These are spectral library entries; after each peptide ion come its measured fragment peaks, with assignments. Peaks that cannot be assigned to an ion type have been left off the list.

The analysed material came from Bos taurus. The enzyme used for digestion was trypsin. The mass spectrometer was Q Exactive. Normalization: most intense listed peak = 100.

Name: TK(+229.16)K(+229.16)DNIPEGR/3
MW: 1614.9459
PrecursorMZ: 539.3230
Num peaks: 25
112.087 9 Imm-R-17
157.108 3 y1-18
158.092 10 y1-17
175.119 30 y1
215.114 8 y2-17
230.170 48 whole tag
232.140 100 y2
284.124 4 PEG internal
408.788 7 b3^2
441.209 18 y4-17
457.297 4 b4-18^2
458.236 26 y4
459.311 6 b2
466.302 44 b4^2
523.325 53 b5^2
533.322 8 parent-18^3
533.651 11 parent-17^3
571.318 4 y5
579.866 31 b6^2
628.393 6 b7^2
668.337 5 y6-17
684.396 4 b8-17^2
685.363 37 y6
692.914 35 b8^2
800.393 4 y7
Conf.: very strong, 99%

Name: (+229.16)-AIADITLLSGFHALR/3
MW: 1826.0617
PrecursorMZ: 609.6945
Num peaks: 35
110.071 38 Imm-H
120.081 66 Imm-F
173.129 3 LS-28 internal
175.119 22 y1
187.144 6 IT-28 internal
197.129 4 IT-18 internal
201.124 8 LS internal
209.104 6 HA internal
215.139 6 IT internal
230.170 48 whole tag
248.654 8 y4^2
288.204 3 y2
301.208 11 b1
342.157 4 GFH internal
350.698 4 y6^2
359.242 10 y3
386.298 3 a2
394.214 9 y7^2
414.292 13 b2
429.191 4 SGFH internal
485.326 13 b3
496.300 10 y4
600.355 100 b4
643.371 3 y5
700.387 23 y6
713.439 34 b5
787.420 63 y7
796.476 34 b6-18
814.485 37 b6
900.504 37 y8
909.560 6 b7-18
927.568 8 b7
1013.587 12 y9
1040.653 3 b8
1114.634 7 y10
Conf.: very strong, 99%